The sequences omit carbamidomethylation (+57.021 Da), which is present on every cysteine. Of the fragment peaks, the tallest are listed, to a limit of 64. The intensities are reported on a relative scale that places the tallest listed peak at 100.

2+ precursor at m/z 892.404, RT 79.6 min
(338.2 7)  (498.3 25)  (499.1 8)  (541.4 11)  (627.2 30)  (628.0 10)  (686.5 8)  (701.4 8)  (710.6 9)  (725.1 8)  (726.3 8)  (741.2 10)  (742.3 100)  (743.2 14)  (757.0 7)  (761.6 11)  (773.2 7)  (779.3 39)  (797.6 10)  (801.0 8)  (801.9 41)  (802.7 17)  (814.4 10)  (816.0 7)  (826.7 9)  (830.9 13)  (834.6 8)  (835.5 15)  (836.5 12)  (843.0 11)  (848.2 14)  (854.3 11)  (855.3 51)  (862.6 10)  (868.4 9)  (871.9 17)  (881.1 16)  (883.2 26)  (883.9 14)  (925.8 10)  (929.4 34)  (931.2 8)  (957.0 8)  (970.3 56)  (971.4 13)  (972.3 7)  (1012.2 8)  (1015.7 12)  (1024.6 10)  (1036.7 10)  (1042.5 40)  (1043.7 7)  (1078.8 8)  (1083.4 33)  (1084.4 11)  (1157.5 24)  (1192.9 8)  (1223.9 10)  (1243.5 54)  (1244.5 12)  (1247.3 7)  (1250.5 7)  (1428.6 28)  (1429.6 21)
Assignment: LLEGQCLDIDECRY - 99%
Mods: only the fixed ones; Chemical formula: C74H118N20O27S2; Theoretical neutral mass: 1782.7917 Da; Bonds covered: 10 of 13; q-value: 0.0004; Source protein: Fibulin-5 (FBLN5, Q9UBX5); Residues: 161-174; Order not fixed by the main ion series: E3-G4, C12-R13
Interpreted peaks:
- 498.3: y(3)
- 499.1: y(3) isotope
- 541.4: b(5)
- 627.2: y(4)
- 628.0: y(4) isotope
- 686.5: y(10)++
- 701.4: b(6)
- 725.1: y(5)-NH3
- 742.3: y(5)
- 743.2: y(5) isotope
- 779.3: y(12)++
- 801.9: b(13)++
- 814.4: b(7)
- 855.3: y(6)
- 883.2: parent-H2O++
- 929.4: b(8)
- 970.3: y(7)
- 971.4: y(7) isotope
- 1042.5: b(9)
- 1043.7: b(9) isotope
- 1083.4: y(8)
- 1084.4: y(8) isotope
- 1157.5: b(10)
- 1243.5: y(9)
- 1244.5: y(9) isotope
- 1428.6: y(11) or b(12)-H2O

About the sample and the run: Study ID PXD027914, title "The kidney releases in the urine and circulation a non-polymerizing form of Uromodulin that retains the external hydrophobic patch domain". Sample species: Homo sapiens. The sample: method: Orbitrap Fusion Lumos, chymotrypsin digest, CID. Digestion of the proteins employed chymotrypsin. The peptide ions were fragmented by CID. MS2 resolution: low (0.5 m/z tolerance).